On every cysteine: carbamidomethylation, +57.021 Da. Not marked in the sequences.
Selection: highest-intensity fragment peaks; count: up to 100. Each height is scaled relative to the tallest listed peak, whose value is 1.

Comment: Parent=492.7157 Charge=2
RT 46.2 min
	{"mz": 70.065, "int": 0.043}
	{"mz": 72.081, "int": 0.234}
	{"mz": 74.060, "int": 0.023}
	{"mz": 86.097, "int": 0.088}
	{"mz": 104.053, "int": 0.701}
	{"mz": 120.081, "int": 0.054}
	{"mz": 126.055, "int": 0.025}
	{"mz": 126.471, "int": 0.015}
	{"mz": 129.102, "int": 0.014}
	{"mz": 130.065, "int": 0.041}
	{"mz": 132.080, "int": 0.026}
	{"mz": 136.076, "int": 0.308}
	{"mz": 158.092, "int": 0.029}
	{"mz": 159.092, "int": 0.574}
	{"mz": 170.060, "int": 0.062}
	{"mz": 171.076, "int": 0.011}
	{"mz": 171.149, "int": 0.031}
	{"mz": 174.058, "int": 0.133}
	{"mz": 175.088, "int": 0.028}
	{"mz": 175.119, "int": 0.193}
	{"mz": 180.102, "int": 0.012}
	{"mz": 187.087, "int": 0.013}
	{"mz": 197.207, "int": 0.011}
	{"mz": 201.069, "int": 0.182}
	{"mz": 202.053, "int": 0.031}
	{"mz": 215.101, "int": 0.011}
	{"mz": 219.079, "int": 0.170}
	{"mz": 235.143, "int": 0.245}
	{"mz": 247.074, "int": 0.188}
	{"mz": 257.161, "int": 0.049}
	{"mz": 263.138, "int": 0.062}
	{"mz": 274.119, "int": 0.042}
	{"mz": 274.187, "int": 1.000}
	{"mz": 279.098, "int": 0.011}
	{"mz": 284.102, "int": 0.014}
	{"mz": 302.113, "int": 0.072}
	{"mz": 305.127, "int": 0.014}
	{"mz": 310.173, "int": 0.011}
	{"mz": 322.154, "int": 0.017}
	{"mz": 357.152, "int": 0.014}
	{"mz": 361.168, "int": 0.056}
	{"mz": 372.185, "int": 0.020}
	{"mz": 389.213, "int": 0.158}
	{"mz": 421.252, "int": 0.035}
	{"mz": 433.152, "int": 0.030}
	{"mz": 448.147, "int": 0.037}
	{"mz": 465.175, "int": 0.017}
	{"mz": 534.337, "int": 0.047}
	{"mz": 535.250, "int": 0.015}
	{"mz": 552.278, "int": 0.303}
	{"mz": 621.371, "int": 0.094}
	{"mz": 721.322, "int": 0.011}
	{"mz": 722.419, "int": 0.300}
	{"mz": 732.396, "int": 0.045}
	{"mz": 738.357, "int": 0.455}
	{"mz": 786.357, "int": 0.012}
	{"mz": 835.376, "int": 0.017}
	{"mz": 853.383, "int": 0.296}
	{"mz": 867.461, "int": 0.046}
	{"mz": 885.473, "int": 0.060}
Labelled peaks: V immonium (72.08); M immonium (104.05); Y immonium (136.08); y1-17 (158.09); W immonium (159.09); y1 (175.12); internal DV (215.10); a2 (219.08); b2 (247.07); y2-17 (257.16); internal DW-28 (274.12); y2 (274.19); internal YD (279.10); internal DW (302.11); y5-17^2 (361.17); y3-17 (372.19); y3 (389.21); b3 (433.15); internal DWY (465.18); y4-17 (535.25); y4 (552.28); y5-17 (721.32); y5 (738.36); y6-18 (835.38); y6 (853.38)
Ranking:
  MDWYDVR (confident)
PTMs: none
Monoisotopic mass: 983.4171 Da
Precursor error: -0.3 ppm
Intensity explained: 72%
Cleavages seen: 6 of 6
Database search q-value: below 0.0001
Protein match: ATP-dependent 6-phosphofructokinase (SMACR_01314, A0A8S8ZWE2)
Location: 116-122
Species: Sordaria macrospora
Order not fixed by the main ion series: none
Probably mixed in: VYTSLFVR (2+, m/z 492.78): b2 (263.14); y3 (421.25); y4 (534.34); y5 (621.37); y6 (722.42)

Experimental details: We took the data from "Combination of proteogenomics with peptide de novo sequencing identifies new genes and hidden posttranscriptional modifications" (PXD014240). Species: Sordaria macrospora. Sample details: strain: R19027 (wild type); genotype: wild type; genome: PRJNA391581; material: mycelium; time: 7 days; medium: BMM liquid medium; method: trypsin digestion, pH 8. Protease: trypsin.